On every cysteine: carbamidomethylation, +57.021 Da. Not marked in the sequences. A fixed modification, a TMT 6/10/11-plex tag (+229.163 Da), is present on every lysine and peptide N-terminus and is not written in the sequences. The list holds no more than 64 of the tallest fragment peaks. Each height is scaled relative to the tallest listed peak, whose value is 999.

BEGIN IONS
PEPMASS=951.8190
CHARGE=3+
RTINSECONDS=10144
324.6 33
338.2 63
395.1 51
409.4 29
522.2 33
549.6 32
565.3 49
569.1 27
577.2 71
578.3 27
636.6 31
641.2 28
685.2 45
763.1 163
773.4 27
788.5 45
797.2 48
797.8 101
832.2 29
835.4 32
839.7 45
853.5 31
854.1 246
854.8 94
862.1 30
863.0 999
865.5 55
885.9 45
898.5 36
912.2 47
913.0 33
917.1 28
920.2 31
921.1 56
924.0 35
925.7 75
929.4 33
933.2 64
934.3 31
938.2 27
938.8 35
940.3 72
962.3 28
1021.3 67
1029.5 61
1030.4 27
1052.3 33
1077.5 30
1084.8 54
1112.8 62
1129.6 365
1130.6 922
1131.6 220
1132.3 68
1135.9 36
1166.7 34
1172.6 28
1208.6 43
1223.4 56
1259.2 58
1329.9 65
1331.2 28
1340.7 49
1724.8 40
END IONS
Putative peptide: SGYVFDMTPPEASLPAYLYLAYR
Assignment confidence: good, 90%
Mass error: +1.9 ppm | Matched intensity: 44% | Backbone bonds with an ion: 8 of 22 | From protein: ceramide glucosyltransferase (PAPYR_7177, A0ABQ8UHK1) | Species: Paratrimastix pyriformis | Precursor neutral mass: 2852.435 Da | Peptide ends: one end was not made by the enzyme | Residues whose order the peaks leave open: S1-D6, P9-A12, S13-L14, P15-Y19, Y22-R23
Peak annotations: 338.2 (y2) | 409.4 (y3) | 565.3 (y9^2) | 763.1 (b12^2) | 797.8 (b13-18^2 or b13-17^2) | 854.1 (b14-18^2 or y15-17^2) | 898.5 (b6) | 1029.5 (b7) | 1030.4 (b7 M+1) | 1129.6 (y9) | 1130.6 (b8) | 1131.6 (b8 M+1) | 1166.7 (b19^2) | 1329.9 (y11) | 1724.8 (b14)

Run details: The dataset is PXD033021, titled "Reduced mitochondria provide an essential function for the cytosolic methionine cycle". Sample source (organism): Paratrimastix pyriformis. Proteins were digested with trypsin. Measured on Orbitrap Fusion (CID). Low-resolution MS/MS; allow 0.5 m/z on fragment masses.